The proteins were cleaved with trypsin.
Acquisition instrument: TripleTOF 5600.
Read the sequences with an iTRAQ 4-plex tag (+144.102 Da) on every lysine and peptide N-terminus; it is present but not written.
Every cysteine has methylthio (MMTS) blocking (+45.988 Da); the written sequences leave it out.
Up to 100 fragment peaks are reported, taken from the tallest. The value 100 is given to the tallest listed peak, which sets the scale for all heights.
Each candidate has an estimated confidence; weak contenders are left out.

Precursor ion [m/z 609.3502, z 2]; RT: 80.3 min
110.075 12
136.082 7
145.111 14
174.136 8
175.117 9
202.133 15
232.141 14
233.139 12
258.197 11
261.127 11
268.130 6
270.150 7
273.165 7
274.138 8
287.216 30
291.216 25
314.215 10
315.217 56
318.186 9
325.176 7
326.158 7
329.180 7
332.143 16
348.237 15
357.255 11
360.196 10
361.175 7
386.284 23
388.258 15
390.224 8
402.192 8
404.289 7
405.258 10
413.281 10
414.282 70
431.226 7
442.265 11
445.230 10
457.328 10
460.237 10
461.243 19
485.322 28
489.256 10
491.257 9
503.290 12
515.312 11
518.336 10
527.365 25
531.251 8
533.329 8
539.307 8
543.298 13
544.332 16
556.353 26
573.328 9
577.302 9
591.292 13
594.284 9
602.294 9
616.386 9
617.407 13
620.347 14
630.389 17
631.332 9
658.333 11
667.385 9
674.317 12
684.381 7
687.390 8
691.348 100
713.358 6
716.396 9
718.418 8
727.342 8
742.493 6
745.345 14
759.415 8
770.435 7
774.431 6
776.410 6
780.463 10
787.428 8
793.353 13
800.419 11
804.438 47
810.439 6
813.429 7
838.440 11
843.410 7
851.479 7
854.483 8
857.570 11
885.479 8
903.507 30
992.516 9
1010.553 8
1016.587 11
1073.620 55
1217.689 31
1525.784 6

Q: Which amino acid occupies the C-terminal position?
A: Arginine (R).

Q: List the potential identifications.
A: GLVLPYAQGR
Probability: 0.99

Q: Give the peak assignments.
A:
174.136: a1
175.117: y1
202.133: b1
232.141: y2
287.216: a2
315.217: b2
360.196: y3
386.284: a3
414.282: b3
527.365: b4
674.317: y6-NH3
691.348: y6
804.438: y7
903.507: y8
1016.587: y9